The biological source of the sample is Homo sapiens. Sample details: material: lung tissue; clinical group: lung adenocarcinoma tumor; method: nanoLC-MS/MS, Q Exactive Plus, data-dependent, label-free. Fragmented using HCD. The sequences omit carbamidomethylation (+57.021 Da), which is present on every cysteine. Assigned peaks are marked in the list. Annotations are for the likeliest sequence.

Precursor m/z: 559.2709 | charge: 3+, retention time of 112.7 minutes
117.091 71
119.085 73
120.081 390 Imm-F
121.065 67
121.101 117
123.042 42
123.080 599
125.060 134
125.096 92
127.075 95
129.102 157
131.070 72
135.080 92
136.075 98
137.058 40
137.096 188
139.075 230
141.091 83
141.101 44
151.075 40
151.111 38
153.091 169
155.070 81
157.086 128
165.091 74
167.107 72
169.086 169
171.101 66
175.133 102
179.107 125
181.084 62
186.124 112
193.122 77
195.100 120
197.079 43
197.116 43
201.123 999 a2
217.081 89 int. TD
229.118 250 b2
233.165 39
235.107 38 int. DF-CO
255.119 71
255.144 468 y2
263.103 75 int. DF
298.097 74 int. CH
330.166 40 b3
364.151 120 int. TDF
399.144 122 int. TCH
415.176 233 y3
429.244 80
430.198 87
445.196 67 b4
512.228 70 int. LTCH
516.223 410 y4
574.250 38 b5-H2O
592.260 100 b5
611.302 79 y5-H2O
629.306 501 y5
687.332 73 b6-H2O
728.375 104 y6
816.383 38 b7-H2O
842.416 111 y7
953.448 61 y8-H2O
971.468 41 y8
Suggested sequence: DLTDFLENVLTCHV [firm]
Mods: only the fixed ones
Formula: C73H114N18O25S
Monoisotopic mass: 1674.7923 Da
Intensity explained: 53%
Bond coverage: 11 of 13
From protein: Collagen alpha-3(VI) chain (COL6A3, P12111)
Organism: Homo sapiens
Measured neutral mass: 1674.791 Da
Residues the ladder does not order: D1-L2, H13-V14